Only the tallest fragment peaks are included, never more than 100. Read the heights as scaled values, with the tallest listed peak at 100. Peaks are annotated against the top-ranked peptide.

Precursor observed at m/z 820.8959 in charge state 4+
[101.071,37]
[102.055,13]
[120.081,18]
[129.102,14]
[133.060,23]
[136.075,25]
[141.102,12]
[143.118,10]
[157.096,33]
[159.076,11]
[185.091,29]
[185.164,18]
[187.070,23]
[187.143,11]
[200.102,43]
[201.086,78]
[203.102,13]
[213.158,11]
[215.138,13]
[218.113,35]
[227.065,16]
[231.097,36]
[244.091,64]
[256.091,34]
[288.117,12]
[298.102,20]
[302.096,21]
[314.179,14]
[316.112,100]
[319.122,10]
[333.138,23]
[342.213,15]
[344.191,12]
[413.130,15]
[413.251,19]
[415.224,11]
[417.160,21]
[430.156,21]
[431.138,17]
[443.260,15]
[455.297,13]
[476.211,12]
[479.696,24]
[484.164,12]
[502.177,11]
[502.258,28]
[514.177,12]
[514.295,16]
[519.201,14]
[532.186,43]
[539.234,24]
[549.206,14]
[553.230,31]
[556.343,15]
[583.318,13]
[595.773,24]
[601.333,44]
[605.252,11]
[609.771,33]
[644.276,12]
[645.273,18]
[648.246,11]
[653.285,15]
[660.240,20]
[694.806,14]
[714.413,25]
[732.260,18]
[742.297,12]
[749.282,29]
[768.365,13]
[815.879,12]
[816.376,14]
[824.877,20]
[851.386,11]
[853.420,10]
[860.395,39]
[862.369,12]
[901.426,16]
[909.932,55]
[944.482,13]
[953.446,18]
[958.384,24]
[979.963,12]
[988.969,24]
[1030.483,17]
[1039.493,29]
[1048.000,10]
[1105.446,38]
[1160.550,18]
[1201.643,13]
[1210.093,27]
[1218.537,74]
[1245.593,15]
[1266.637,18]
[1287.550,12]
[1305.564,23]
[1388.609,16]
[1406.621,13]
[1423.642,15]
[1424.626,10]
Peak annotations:
218.113  y2
333.138  y3
519.201  y5
648.246  y6
749.282  y7
862.369  y8
185.091  b2
476.211  b4
605.252  b5
958.384  b8
479.696  b8++
1105.446  b9
553.230  b9++
1218.537  b10
609.771  b10++
1305.564  b11
653.285  b11++
1406.621  b12
824.877  b13++
860.395  b14++
909.932  b15++
953.446  b16++
988.969  b17++
1039.493  b18++
1160.550  b19++
1210.093  b20++
1266.637  b21++
200.102  y2-H2O
201.086  y2-NH3
316.112  y3-NH3
502.177  y5-NH3
732.260  y7-NH3
1287.550  b11-H2O
644.276  b11-H2O++
1388.609  b12-H2O
694.806  b12-H2O++
815.879  b13-H2O++
851.386  b14-H2O++
901.426  b15-NH3++
979.963  b17-H2O++
1030.483  b18-H2O++
157.096  a2
159.076  internal SA
185.164  internal VI-CO
187.070  internal EG
187.143  internal IT-CO
203.102  internal TE-CO
213.158  internal VI
215.138  internal IT
231.097  internal TE
244.091  internal DQ
288.117  internal TEG
302.096  internal GED
314.179  internal K(gg)A
342.213  internal K(gg)V
344.191  internal TK(gg)
413.251  internal K(gg)AV
415.224  internal TK(gg)A
417.160  internal TEGE
430.156  internal GEDQ
431.138  internal EGED
443.260  internal TK(gg)V
455.297  internal K(gg)VI
502.258  internal STK(gg)A
514.295  internal TK(gg)AV
556.343  internal TK(gg)VI
101.071  immonium Q
102.055  immonium E
120.081  immonium F
136.075  immonium Y
816.376  b13-H2O++ iso1
Call: SPYQEHTDFLSTK(gg)AVSATK(gg)VITEGEDQA (fair, 75%)
Neutral mass: 3279.554 Da

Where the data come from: Sample from Arabidopsis thaliana. Experimental condition: material: seedling; treatment: dexamethasone (DEX); dose: 10 uM; time: 6 h; medium: Murashige and Skoog medium; extract: ubiquitin remnant (K-ε-GG) peptide immunoprecipitation. The peptides result from digestion with trypsin. Instrument used: Q Exactive Plus. Fragmentation used: HCD.